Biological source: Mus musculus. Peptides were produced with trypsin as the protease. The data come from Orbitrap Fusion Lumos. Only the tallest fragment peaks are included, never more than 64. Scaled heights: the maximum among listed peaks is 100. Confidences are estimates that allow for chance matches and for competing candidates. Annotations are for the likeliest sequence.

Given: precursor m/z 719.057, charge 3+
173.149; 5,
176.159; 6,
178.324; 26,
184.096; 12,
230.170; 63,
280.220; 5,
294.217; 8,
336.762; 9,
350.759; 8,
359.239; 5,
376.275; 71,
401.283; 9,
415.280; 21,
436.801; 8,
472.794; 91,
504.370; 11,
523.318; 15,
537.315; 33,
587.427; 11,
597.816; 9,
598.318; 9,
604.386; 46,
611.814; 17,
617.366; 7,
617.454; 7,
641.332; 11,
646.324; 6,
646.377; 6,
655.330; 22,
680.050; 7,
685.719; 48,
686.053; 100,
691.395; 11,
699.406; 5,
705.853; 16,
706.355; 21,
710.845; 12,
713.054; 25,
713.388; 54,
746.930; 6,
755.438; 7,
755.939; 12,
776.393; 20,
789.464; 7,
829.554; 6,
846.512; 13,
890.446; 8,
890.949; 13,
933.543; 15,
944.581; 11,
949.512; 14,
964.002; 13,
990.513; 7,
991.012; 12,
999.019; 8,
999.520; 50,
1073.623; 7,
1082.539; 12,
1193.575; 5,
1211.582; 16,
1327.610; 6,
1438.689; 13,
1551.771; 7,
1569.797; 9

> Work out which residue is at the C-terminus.
Lysine [K].

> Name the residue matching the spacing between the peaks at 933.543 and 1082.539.
The difference is 148.996, which corresponds to cysteine (C) with methylthio (MMTS) blocking, residue mass 148.997.

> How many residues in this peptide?
A total of 11 residues.

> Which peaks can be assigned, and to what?
376.28 = y1+ +K[+229.1629]; 604.39 = y2+ +K[+100.0160]; 359.24 = y3++ +L; 846.51 = y4+ +E; 933.54 = y5+ +S; 1082.54 = y6+ +C[+45.9877]; 1211.58 = y7+ +E; 587.43 = b1+ +[+229.1629]-K[+229.1629]; 294.22 = b1++; 350.76 = b2++ +L; 829.55 = b3+ +E; 415.28 = b3++; 944.58 = b4+ +D; 472.79 = b4++; 1073.62 = b5+ +E; 537.32 = b5++; 611.81 = b6++ +C[+45.9877]; 655.33 = b7++ +S; 1438.69 = b8+ +E; 1551.77 = b9+ +L; 776.39 = b9++; 890.45 = b10++ +K[+100.0160]; 1193.58 = y7-H2O+; 646.32 = b7-H2O++; 710.85 = b8-H2O++; 713.05 = prec-H2O+++; 713.39 = prec-NH3+++; 230.17 = whole tag; 890.95 = b10++ M+1

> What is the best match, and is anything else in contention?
{"[+229.1629]-K[+229.1629]LEDEC[+45.9877]SELK[+100.0160]K[+229.1629]": 0.90}